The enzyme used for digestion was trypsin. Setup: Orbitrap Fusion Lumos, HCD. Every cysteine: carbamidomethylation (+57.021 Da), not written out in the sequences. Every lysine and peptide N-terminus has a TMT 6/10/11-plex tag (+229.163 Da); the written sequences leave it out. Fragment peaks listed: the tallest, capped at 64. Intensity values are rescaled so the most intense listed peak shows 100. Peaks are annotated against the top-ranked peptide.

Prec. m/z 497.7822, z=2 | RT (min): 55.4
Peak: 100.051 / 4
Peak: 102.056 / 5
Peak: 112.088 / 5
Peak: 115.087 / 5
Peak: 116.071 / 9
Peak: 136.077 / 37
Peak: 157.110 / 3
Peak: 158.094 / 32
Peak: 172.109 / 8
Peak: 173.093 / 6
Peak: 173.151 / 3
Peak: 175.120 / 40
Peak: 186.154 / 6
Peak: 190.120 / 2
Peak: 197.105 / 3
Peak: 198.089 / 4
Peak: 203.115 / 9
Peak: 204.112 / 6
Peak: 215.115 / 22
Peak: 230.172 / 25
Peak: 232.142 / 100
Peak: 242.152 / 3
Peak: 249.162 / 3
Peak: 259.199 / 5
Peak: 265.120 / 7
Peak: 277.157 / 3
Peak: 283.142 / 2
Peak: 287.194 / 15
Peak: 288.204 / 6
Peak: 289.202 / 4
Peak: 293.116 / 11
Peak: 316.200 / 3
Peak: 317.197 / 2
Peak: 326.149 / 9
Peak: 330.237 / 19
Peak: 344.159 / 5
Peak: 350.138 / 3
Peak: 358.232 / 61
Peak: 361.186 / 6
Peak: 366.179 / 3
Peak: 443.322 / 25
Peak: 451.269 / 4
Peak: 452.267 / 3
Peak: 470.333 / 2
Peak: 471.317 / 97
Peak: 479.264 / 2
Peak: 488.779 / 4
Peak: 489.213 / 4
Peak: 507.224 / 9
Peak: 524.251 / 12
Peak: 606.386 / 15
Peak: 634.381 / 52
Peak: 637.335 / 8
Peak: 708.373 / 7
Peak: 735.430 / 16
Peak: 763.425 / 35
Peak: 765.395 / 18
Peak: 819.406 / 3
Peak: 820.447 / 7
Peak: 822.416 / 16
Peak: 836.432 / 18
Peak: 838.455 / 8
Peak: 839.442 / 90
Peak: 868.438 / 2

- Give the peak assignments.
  {"175.120": "y1", "232.142": "y2", "361.186": "y3", "524.251": "y4", "637.335": "y5", "708.373": "y6", "287.194": "b1", "358.232": "b2", "471.317": "b3", "634.381": "b4", "763.425": "b5", "820.447": "b6", "157.110": "y1-H2O", "158.094": "y1-NH3", "215.115": "y2-NH3", "344.159": "y3-NH3", "507.224": "y4-NH3", "259.199": "a1", "330.237": "a2", "443.322": "a3", "606.386": "a4", "735.430": "a5", "488.779": "p-H2O++", "249.162": "int(IY-CO)", "265.120": "int(YE-CO)", "277.157": "int(IY)", "293.116": "int(YE)", "350.138": "int(YEG)", "102.056": "imm E", "112.088": "imm R-NH3", "136.077": "imm Y", "230.172": "whole tag"}

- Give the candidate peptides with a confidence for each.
  GAIYEGR
Conf.: 99%

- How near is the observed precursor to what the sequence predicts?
  From the calculated m/z, 497.7796, an error of +5.2 ppm follows.

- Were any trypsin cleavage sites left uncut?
  None were missed.

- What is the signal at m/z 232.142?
  Identity of m/z 232.142: y2 - the last 2 residues (GR), charge 1+.

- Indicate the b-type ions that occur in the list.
  b1, b2, b3, b4, b5 and b6.